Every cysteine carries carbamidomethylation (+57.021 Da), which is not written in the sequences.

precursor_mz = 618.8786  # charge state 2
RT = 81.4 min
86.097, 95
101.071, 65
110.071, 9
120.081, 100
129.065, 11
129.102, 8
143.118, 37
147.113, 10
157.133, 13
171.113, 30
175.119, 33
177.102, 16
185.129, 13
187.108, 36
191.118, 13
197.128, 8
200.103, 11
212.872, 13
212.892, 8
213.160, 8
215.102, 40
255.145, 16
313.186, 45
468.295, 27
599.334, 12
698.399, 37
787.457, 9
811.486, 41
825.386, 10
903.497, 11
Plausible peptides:
  IAQLIVMPVPR (99%)
Modified residues: none
Calculated mass: 1235.7424 Da
Backbone bonds with an ion: 7 of 10
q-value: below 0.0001
Observed mass: 1235.743 Da
Order not shown by the fragments: I1-A2, P8-P10
Peak assignments: 175.119 = y1, 468.295 = y4, 599.334 = y5, 698.399 = y6, 811.486 = y7, 185.129 = b2, 313.186 = b3, 255.145 = y2-NH3, 157.133 = a2, 197.128 = internal PV, 200.103 = internal AQ, 213.160 = internal IV, 86.097 = L/I immonium, 101.071 = Q immonium

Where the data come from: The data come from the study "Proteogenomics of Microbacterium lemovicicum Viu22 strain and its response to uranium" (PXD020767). Derived from Microbacterium sp. LEw-1055. Recorded for this sample: strain: Viu22. The digest was prepared with trypsin. What were the spectra measured on? Q Exactive HF.